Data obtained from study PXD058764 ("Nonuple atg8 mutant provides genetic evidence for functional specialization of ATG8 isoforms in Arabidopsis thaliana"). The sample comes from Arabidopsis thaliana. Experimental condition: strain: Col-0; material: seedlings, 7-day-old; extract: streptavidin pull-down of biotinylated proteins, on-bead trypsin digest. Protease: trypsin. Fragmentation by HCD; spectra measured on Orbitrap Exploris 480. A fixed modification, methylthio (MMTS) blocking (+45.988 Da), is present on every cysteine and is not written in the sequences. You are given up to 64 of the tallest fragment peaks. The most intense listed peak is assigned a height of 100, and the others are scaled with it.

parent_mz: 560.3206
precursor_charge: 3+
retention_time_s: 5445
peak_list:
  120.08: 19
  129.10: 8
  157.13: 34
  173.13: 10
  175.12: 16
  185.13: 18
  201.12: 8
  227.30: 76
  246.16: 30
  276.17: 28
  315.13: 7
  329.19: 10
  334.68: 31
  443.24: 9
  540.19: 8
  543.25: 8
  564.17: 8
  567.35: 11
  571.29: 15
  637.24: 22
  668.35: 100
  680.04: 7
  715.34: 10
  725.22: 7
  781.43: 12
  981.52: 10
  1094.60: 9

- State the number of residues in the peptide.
  Residue count: 16.

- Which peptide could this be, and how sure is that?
  AIVTLSLAELPQNPGR
Confidence in the match: secure

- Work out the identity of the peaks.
  * 157.13 = a2
* 173.13 = int. VT-CO
* 175.12 = y1
* 185.13 = b2
* 201.12 = int. VT
* 329.19 = y3
* 334.68 = y6^2
* 443.24 = y4
* 567.35 = b6-H2O
* 571.29 = y5
* 668.35 = y6
* 781.43 = y7
* 981.52 = y9
* 1094.60 = y10

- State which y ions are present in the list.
  y1, y3, y4, y5, y6, y7, y9 and y10.

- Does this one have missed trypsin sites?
  No, none.

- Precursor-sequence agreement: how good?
  The computed m/z is 560.3211; the error is therefore -0.8 ppm.

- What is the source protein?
  Elongator complex protein 2 (ELP2, F4I1S7), residues 173 to 188; it is shared, with other genes numbering 3.